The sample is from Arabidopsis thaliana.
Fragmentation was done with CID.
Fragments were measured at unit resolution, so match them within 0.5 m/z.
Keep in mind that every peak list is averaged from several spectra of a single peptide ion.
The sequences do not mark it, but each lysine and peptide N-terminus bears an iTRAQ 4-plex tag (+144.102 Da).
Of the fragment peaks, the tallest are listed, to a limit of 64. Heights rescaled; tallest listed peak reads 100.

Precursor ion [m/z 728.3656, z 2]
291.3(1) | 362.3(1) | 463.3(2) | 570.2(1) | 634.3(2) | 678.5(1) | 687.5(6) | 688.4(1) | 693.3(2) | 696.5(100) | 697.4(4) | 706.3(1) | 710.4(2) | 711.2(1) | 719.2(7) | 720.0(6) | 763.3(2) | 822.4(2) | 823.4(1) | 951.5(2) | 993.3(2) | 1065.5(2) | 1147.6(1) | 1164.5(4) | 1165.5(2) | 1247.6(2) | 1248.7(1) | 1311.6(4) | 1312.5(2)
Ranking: {"M[+15.9949]VNEETETAK": "99%"}
PTMs: oxidation on M1
Formula: C54[13C]6H102N14[15N]2O23S
Explained intensity: 12%
Source protein: Magnesium-chelatase subunit ChlD, chloroplastic (CHLD, Q9SJE1)
Location: 315-324
Matched peaks:
* 463.3 = y3
* 634.3 = b4
* 693.3 = y5
* 763.3 = b5
* 822.4 = y6
* 823.4 = y6 13C
* 1065.5 = y8
* 1164.5 = y9
* 1165.5 = b9